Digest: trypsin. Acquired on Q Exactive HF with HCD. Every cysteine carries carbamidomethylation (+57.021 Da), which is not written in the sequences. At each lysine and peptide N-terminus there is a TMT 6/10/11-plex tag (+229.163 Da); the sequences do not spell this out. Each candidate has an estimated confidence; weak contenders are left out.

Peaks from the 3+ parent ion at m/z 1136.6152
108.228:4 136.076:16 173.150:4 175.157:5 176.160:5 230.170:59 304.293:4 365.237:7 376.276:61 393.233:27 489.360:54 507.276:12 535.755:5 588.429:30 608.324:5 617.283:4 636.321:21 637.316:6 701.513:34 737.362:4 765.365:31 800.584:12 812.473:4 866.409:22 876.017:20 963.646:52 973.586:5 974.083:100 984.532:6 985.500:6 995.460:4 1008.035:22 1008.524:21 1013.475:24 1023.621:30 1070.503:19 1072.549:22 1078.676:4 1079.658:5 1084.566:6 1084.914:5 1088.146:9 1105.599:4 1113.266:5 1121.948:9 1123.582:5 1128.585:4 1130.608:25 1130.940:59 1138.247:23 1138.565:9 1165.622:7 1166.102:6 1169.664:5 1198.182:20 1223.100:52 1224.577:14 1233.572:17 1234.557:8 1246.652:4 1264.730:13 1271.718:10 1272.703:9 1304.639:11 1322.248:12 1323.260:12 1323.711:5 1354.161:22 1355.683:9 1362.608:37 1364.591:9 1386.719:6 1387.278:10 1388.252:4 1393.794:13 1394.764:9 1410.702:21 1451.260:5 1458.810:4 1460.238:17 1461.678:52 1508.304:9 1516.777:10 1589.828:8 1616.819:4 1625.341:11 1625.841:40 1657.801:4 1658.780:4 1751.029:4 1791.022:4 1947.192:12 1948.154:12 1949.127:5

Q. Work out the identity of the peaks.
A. y13++ at 974.083, y1 at 376.276, precursor-NH3+++ at 1130.940, intact tag at 230.170, y2 at 489.360, b10 at 1461.678, b17++ at 1223.100, y6 at 963.646, b9 at 1362.608, y4 at 701.513, b4 at 765.365, y3 at 588.429, y14++ at 1023.621, b1 at 393.233, precursor-H2O+++ at 1130.608, b6 at 1013.475, b14++ at 1072.549, b19++ at 1354.161, b5 at 866.409, b13++ at 1008.035, b3 at 636.321, b20++ at 1410.702, y17++ at 1198.182, y11++ at 876.017, b7 at 1070.503, b21++ at 1460.238, b8 at 1233.572, Imm-Y at 136.076, y10 at 1393.794, y9 at 1264.730, y5 at 800.584, y19++ at 1322.248, y13 at 1947.192, b2 at 507.276, b18++ at 1304.639, b22++ at 1516.777, y18++ at 1271.718, y15++ at 1088.146, y22++ at 1508.304, a1 at 365.237, y16++ at 1169.664, a3 at 608.324, y21++ at 1451.260, b12 at 1657.801, y7 at 1078.676, y11 at 1751.029, internal PVKEE at 812.473, b6-H2O at 995.460

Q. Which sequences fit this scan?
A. YNEETFGYEVPVKEEGDYVLVLK [confident]